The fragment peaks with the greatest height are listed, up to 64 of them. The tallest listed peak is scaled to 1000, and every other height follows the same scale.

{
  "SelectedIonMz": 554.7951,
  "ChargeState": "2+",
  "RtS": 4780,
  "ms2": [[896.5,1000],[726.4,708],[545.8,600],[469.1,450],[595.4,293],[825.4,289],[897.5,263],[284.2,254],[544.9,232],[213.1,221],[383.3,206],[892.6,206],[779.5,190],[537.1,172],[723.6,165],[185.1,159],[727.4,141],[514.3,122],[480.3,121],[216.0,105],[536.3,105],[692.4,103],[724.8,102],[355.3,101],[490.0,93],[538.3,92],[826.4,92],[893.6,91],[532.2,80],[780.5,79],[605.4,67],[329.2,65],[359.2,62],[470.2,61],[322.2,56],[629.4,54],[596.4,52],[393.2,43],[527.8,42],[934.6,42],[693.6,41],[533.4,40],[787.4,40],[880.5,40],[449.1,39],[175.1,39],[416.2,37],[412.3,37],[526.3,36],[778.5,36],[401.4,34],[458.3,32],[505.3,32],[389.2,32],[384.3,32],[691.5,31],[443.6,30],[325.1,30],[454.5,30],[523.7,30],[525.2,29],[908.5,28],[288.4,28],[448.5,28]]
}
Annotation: y1 +R = 175.1; y2 +F = 322.2; y3 +A = 393.2; y4 +S = 480.3; y5 +D = 595.4; y6 +M = 726.4; y7 +V = 825.4; y8 +A = 896.5; y9++ +I = 505.3; b2 +VI = 213.1; b3 +A = 284.2; b4 +V = 383.3; b5 +M = 514.3; b6 +D = 629.4; b8 +SA = 787.4; b9 +F = 934.6; a2 = 185.1; a4 = 355.3; parent-H2O++ = 545.8; b4 iso1 = 384.3; y5 iso1 = 596.4; y6 iso1 = 727.4; y7 iso1 = 826.4; y8 iso1 = 897.5
Proposed sequence: VIAVMDSAFR
Assignment confidence: secure, 99%
Mods: none | Molecular formula: C49H81N13O14S | Calculated monoisotopic mass: 1107.5747 Da | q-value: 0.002 | Source protein: Acetyl-coenzyme A carboxylase carboxyl transferase subunit beta (accD, A0A7V9Z497) | Precursor neutral mass: 1107.576 Da | Cleavage: one end was not made by the enzyme | Order taken from the database: none

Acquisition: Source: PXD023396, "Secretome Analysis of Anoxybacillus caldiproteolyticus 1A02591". The sample is from Thermaerobacillus caldiproteolyticus. Experimental condition: strain: 1A02591; material: culture supernatant (secretome); medium: casein medium (0.3% casein, 0.2% yeast extract, artificial seawater, pH 7.5); time: 12 h growth at 55°C; extract: TCA/acetone precipitated proteins, trypsin digest; genome: JAEILW000000000. Digest: trypsin. Fragmentation: CID; instrument: LTQ Orbitrap Elite. Fragments were measured at unit resolution, so match them within 0.5 m/z.